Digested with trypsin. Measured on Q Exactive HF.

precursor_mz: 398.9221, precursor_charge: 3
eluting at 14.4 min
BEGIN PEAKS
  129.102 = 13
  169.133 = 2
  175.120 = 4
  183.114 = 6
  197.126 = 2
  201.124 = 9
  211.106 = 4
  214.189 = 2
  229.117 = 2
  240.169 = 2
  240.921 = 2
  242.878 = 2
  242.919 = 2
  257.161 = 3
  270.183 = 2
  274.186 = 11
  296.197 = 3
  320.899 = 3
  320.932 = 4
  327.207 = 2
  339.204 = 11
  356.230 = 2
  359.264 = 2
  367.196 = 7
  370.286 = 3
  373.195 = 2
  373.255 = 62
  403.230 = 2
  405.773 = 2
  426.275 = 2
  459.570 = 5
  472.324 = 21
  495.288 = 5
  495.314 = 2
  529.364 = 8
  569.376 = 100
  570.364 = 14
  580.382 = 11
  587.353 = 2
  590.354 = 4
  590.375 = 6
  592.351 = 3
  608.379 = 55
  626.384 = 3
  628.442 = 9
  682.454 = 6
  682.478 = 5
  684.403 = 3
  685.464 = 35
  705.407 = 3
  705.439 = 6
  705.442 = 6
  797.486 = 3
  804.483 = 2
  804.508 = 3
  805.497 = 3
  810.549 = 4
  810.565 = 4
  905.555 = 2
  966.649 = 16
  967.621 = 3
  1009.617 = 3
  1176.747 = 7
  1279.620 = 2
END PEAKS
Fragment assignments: 175.120 = y(1); 274.186 = y(2); 373.255 = y(3); 472.324 = y(4); 569.376 = y(5); 682.454 = y(6); 810.549 = y(7); 966.649 = y(9); 229.117 = b(2); 626.384 = b(6); 257.161 = y(2)-NH3; 356.230 = y(3)-NH3; 211.106 = b(2)-H2O; 367.196 = b(4)-H2O; 495.288 = b(5)-H2O; 608.379 = b(6)-H2O; 705.439 = b(7)-H2O; 804.508 = b(8)-H2O; 805.497 = b(8)-NH3; 201.124 = a(2); 169.133 = int. PV-CO; 197.126 = int. PV; 296.197 = int. PVV
Peptide: EVGVKIPVVVR [very strong, 99%]
Modified residues: none
Calculated mass: 1193.7496 Da
Precursor mass error: -4.3 ppm
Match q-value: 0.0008
Residues whose order the peaks leave open: E1-V2, G3-V4